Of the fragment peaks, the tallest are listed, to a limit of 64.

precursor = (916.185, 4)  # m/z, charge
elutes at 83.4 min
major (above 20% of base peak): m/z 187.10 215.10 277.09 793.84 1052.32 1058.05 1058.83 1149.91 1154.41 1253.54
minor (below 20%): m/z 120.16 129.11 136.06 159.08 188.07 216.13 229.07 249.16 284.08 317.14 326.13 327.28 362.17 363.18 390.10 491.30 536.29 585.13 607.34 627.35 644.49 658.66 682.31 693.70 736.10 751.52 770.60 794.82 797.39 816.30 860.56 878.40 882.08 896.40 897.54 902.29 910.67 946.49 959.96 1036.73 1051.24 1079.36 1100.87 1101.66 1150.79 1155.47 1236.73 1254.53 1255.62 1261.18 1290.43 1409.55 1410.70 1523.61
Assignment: TLFEPGEM(+15.99)VRVNDGPFADFNGVVEEVDYEKSR (90%)
Theoretical neutral mass: 3660.7042 Da
Explained intensity: 51%
Measured neutral mass: 3660.711 Da
Peak annotations: 1058.05 is y28+++ | 187.10 is a2 | 215.10 is b2 | 1253.54 is y10 | 1154.41 is y9 | 1149.91 is y30+++ | 362.17 is b3 | 896.40 is y7 | 120.16 is F immonium | 1079.36 is y19++ | 1100.87 is y29+++ | 1051.24 is y18++ | 797.39 is y6 | 491.30 is b4 | 136.06 is Y immonium | 878.40 is y7-H2O | 897.54 is y7 isotope | 1409.55 is y12 | 682.31 is y5 | 1523.61 is y13 | 363.18 is b3 isotope | 1410.70 is y12 isotope

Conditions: Proteins were subjected to digestion with trypsin. Acquisition: HCD on Orbitrap Fusion. The fragment scans are low resolution (about ±0.5 m/z).